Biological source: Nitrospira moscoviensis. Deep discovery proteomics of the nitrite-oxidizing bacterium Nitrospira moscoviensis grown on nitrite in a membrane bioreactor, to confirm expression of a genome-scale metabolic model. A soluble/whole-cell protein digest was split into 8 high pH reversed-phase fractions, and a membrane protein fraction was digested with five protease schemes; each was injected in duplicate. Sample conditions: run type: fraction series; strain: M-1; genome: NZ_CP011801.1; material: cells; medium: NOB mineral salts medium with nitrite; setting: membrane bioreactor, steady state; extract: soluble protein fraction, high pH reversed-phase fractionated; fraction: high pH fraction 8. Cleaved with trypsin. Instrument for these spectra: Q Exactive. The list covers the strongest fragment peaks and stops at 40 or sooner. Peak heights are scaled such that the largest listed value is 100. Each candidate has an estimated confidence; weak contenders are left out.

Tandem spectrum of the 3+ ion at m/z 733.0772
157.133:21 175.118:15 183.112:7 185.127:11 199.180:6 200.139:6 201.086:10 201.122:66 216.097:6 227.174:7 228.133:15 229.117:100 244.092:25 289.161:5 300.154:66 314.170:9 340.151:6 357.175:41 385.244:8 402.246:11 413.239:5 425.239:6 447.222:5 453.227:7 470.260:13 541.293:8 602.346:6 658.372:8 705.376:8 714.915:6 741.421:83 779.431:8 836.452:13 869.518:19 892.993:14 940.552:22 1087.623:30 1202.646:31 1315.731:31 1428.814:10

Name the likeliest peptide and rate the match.
VEAILNEILDFAKPLELNR
Match probability: 99%

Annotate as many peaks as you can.
| m/z | ion |
|---|---|
| 157.133 | internal AI-CO |
| 175.118 | y1 |
| 185.127 | internal AI |
| 199.180 | internal IL-CO |
| 200.139 | internal AK |
| 201.086 | internal EA |
| 201.122 | a2 |
| 216.097 | internal NE-CO |
| 227.174 | internal IL |
| 228.133 | internal LN |
| 229.117 | b2 |
| 244.092 | internal NE |
| 289.161 | y2 |
| 300.154 | b3 |
| 314.170 | internal EAI |
| 357.175 | internal LNE |
| 385.244 | a4 |
| 402.246 | y3 |
| 413.239 | b4 |
| 447.222 | internal LDFA |
| 470.260 | internal ILNE |
| 658.372 | y11^2 |
| 714.915 | y12^2 |
| 741.421 | y6 |
| 779.431 | y13^2 |
| 836.452 | y14^2 |
| 869.518 | y7 |
| 892.993 | y15^2 |
| 940.552 | y8 |
| 1087.623 | y9 |
| 1202.646 | y10 |
| 1315.731 | y11 |
| 1428.814 | y12 |

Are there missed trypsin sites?
No site was missed.

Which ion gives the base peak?
The ion b2 accounts for m/z 229.117: the first 2 residues (VE), charge 1+.

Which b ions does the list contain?
b2, b3 and b4.

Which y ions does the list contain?
y1, y2, y3, y6, y7, y8, y9, y10, y11, y12, y13, y14 and y15.